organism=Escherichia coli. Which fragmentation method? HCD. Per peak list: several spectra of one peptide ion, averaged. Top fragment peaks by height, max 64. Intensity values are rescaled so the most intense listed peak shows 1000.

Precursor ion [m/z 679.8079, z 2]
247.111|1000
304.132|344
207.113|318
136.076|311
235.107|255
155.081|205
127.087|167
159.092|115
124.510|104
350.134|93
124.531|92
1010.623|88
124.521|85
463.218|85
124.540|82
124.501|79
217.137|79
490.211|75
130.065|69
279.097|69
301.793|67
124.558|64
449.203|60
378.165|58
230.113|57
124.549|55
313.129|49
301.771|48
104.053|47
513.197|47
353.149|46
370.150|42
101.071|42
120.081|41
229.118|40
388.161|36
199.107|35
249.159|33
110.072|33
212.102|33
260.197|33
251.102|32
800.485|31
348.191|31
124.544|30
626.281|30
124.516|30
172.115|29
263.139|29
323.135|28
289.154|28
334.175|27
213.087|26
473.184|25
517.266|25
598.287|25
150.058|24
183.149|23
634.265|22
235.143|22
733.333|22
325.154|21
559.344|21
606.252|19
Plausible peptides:
* AYIDYVGSWGPM - high
PTMs: none
Chemical formula: C64H87N13O18S
Theoretical neutral mass: 1357.6013 Da
Backbone bonds with an ion: 9 of 11
Source protein: Glutamate-1-semialdehyde 2,1-aminomutase (hemL, P23893)
Protein's organism: Escherichia coli
Residues whose order the peaks leave open: A1-Y2, G7-S8
Peak annotations: 104.053 (M immonium); 127.087 (GP-CO internal); 136.076 (Y immonium); 150.058 (y1); 155.081 (GP internal); 159.092 (W immonium); 207.113 (a2); 229.118 (ID internal); 235.107 (b2); 235.143 (YV-CO internal); 247.111 (y2); 251.102 (DY-CO internal); 263.139 (YV internal); 279.097 (DY internal); 304.132 (y3); 348.191 (b3); 378.165 (DYV internal); 388.161 (GSWG internal); 463.218 (b4); 490.211 (y4); 598.287 (a5); 626.281 (b5); 634.265 (y6); 733.333 (y7)